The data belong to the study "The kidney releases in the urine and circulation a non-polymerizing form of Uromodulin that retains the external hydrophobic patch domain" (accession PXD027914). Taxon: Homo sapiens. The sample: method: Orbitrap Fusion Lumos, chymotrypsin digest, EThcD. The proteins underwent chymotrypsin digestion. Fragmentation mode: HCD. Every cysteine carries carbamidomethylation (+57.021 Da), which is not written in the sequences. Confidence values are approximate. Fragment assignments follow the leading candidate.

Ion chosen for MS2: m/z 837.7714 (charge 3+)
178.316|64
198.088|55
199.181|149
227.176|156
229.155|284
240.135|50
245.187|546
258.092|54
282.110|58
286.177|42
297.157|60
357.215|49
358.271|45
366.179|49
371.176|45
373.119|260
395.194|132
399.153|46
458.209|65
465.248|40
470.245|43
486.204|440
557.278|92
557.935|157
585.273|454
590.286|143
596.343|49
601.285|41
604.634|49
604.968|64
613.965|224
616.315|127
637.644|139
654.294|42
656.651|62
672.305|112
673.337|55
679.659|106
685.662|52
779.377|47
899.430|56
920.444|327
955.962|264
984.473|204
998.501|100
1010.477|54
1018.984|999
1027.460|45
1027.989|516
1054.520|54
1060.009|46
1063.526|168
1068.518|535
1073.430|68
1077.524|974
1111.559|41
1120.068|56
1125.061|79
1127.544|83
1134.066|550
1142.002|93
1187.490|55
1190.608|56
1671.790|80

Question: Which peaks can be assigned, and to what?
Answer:
y2: 245.187
y3: 358.271
b3: 357.215
b5: 616.315
b6: 673.337
b8: 899.430
b9: 998.501
b10: 1127.544
b14^2: 779.377
b15: 1671.790
b17^2: 920.444
b18^2: 955.962
b19^2: 984.473
b20^2: 1027.989
b21^2: 1077.524
b22^2: 1134.066
b23^2: 1190.608
y2-H2O: 227.176
b20-H2O^2: 1018.984
b21-H2O^2: 1068.518
b22-H2O^2: 1125.061
PAA internal: 240.135
PAAG internal: 297.157

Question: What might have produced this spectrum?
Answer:
1. LKDCVGPEVEKACANPAAGSVILL | firm

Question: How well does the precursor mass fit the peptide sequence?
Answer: The theoretical value, m/z 837.7697, yields a relative error of +2.0 ppm.

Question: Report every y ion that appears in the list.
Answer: y2 and y3.

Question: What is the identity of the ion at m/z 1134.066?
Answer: m/z 1134.066, ion b22^2, the first 22 residues (LKDCVGPEVEKACANPAAGSVI), charge 2+.